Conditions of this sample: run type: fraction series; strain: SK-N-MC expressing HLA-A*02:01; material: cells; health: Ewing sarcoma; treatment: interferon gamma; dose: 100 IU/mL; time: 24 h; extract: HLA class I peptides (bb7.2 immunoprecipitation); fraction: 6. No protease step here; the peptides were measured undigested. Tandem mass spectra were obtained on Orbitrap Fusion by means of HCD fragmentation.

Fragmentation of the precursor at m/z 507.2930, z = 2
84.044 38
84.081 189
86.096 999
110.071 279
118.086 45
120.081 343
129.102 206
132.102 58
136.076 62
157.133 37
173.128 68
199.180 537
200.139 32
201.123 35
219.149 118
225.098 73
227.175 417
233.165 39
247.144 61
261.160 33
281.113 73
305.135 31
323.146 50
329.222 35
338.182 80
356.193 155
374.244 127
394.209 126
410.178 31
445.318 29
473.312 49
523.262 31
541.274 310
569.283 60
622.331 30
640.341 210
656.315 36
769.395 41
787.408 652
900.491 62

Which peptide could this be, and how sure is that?
LLFVGQHSL [0.99]

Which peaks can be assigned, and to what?
imm Q-NH3 = 84.044 | imm L/I = 86.096 | imm H = 110.071 | imm F = 120.081 | y1+ = 132.102 | a2+ = 199.180 | y2-H2O+ = 201.123 | int. FV-CO = 219.149 | int. HS = 225.098 | b2+ = 227.175 | int. LF-CO = 233.165 | int. FV = 247.144 | int. LF = 261.160 | int. GQH = 323.146 | y3-H2O+ = 338.182 | y3+ = 356.193 | b3+ = 374.244 | y7++ = 394.209 | int. GQHS = 410.178 | a4+ = 445.318 | b4+ = 473.312 | y5-H2O+ = 523.262 | y5+ = 541.274 | y6-H2O+ = 622.331 | y6+ = 640.341 | y7-H2O+ = 769.395 | y7+ = 787.408 | y8+ = 900.491

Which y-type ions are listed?
y1, y3, y5, y6, y7 and y8.

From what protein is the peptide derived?
Nurim (NRM, Q8IXM6), residues 71 to 79.

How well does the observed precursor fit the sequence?
The computed m/z is 507.2926; the error is therefore +0.9 ppm.

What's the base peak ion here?
For m/z 86.096, the assignment is imm L/I: the immonium ion of leucine or isoleucine.